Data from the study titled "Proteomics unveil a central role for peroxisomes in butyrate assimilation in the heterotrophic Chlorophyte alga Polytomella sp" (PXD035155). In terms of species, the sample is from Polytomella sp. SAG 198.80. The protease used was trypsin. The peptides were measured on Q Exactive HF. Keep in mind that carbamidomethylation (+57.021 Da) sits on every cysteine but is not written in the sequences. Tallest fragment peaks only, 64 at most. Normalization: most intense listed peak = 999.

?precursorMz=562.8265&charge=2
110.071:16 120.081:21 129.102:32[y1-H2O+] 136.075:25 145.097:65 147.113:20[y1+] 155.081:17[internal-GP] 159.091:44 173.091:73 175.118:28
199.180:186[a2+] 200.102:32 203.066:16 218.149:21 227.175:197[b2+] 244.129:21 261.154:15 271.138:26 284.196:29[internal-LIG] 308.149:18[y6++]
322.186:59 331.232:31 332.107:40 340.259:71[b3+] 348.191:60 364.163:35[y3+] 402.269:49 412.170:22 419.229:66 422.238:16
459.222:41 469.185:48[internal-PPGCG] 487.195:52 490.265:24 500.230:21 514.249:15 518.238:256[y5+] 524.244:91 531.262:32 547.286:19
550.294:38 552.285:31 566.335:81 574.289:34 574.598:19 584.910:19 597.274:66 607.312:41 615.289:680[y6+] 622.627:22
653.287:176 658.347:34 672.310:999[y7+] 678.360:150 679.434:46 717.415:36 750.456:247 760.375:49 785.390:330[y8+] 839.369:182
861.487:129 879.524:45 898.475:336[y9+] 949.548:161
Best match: LILIGPPGCGK
How sure: 0.99
Mods: only the fixed ones
Formula: C51H89N13O13S
Theoretical neutral mass: 1123.6424 Da
Intensity explained: 55%
Protein: adenylate kinase (PPAR00522_LOCUS13274, A0A7S0V1Q0)